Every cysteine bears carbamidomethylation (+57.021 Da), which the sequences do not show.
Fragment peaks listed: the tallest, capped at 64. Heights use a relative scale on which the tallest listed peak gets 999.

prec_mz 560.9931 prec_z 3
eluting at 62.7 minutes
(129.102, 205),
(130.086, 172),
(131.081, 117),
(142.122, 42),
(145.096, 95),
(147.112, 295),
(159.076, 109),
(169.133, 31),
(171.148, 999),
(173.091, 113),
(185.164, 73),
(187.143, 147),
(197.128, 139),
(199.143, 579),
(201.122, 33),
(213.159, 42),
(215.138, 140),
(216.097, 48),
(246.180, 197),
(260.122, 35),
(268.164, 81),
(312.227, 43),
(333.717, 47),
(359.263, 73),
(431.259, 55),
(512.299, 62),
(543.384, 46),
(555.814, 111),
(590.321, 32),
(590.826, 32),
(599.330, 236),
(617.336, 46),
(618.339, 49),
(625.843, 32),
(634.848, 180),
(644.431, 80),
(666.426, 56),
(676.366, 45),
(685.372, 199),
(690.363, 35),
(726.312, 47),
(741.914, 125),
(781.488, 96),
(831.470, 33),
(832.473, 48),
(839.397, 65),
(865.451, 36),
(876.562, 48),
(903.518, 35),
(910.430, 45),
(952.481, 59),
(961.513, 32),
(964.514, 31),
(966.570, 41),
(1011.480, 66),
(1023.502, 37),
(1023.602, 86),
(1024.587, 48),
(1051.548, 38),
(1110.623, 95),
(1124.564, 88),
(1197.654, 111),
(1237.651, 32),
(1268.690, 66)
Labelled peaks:
y(1) +K: 147.112
y(2) +V: 246.180
y(3) +L: 359.263
y(5) +AL: 543.384
y(6) +T: 644.431
y(7) +H: 781.488
y(9) +GQ: 966.570
y(10)++ +G: 512.299
y(11) +S: 1110.623
y(11)++: 555.814
y(12) +S: 1197.654
y(12)++: 599.330
y(13) +A: 1268.690
y(13)++: 634.848
y(14)++ +T: 685.372
y(15)++ +L: 741.914
b(2) +VV: 199.143
b(3) +L: 312.227
y(1)-H2O: 129.102
y(1)-NH3: 130.086
y(12)-H2O++: 590.321
y(13)-H2O++: 625.843
y(14)-H2O++: 676.366
a(2): 171.148
internal-AS-CO: 131.081
internal-TA-CO: 145.096
internal-AS: 159.076
internal-TA: 173.091
internal-VL-CO: 185.164
internal-LT-CO: 187.143
internal-LT-H2O: 197.128
internal-VL: 213.159
internal-LT: 215.138
internal-TAS: 260.122
y(12)-H2O++ isotope: 590.826
Matches:
* VVLTASSGGQHTALLVK [99%]
Mods: none
Calculated monoisotopic mass: 1679.9570 Da
Bond coverage: 13 of 16
From protein: Regulator of chromosome condensation 1 (RCC1, A0A671W5U6)
Taxon: Sparus aurata
Order not shown by the fragments: G9-Q10, A13-L14

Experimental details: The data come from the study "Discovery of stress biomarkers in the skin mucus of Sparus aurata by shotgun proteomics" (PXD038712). The sample originates from Sparus aurata. Sample details: material: skin mucus; treatment: hypoxia. Digestion protease: trypsin. Acquired on Q Exactive.